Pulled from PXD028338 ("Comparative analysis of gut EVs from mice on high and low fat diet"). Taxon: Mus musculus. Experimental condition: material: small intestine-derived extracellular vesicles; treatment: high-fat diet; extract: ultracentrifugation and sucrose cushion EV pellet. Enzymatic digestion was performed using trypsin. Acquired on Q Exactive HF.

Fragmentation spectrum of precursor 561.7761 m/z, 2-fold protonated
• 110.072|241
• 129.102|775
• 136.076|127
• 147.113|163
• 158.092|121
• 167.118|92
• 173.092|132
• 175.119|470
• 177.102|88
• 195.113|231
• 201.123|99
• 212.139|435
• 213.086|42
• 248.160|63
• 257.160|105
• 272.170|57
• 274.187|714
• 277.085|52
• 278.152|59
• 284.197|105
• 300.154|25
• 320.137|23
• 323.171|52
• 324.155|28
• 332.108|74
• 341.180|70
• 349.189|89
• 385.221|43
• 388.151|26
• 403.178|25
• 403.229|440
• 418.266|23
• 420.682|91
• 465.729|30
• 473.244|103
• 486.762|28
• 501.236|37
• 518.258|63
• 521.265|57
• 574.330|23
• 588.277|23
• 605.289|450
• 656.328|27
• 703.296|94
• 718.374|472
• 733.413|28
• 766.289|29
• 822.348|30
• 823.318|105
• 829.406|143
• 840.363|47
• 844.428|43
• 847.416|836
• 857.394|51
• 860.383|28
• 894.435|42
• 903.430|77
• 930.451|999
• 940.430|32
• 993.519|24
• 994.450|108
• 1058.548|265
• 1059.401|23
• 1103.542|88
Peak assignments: y1 +R = 175.119 | y2 +V = 274.187 | y3 +E = 403.229 | y4 +D = 518.258 | y5^2 +E = 324.155 | y7 +VT = 847.416 | y8 +M[+15.9949] = 994.450 | y1-NH3 = 158.092 | y2-NH3 = 257.160 | y3-H2O = 385.221 | y7-H2O = 829.406 | y8-CH4SO = 930.451 | b2-CH4SO = 212.139 | b6-CH4SO = 656.328 | b6-NH3 = 703.296
Call: KM[+15.9949]VTEDEVR
Match confidence: confident
Not ruled out: none
Precursor error: -0.9 ppm
Bond coverage: 7 of 8
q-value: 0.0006
Source protein: Large ribosomal subunit protein mL39 (Mrpl39, Q9JKF7)
Location: 319-327
Protein's organism: Mus musculus
Measured neutral mass: 1121.538 Da
Order taken from the database: V3-T4